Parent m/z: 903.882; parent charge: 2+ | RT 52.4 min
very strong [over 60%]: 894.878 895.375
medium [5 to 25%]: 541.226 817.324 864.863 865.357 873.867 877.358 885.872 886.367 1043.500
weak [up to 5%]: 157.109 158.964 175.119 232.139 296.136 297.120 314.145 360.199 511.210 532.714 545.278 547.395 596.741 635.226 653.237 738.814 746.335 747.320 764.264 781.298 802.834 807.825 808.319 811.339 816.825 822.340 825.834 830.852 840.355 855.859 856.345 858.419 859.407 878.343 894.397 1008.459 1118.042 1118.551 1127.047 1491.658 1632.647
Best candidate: QGQPWEGQGQQGQQGR + a calcium ion in place of two protons (+37.947 Da) (site open) - 75%
What each peak is: 175.119 (y1), 232.139 (y2), 360.199 (y3), 545.278 (y5), 858.419 (y8), 1043.500 (y10), 747.320 (y13^2), 811.339 (y14^2), 314.145 (b3), 764.264 (b6), 1632.647 (b15), 157.109 (y1-H2O), 596.741 (y11-H2O^2), 802.834 (y14-NH3^2), 830.852 (y15-H2O^2), 296.136 (b3-H2O), 297.120 (b3-NH3), 894.878 (precursor-H2O^2), 895.375 (precursor-NH3^2)

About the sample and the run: Sample organism: Arabidopsis thaliana. Sample conditions: material: seedling nuclei; time: 10 days old; genotype: DEK3 T313D-GFP (phospho-mimic); treatment: GFP immunoprecipitation; extract: anti-GFP pull-down of cross-linked nuclear extract. Protease for the digest: trypsin. Instrument and fragmentation method: Q Exactive, HCD.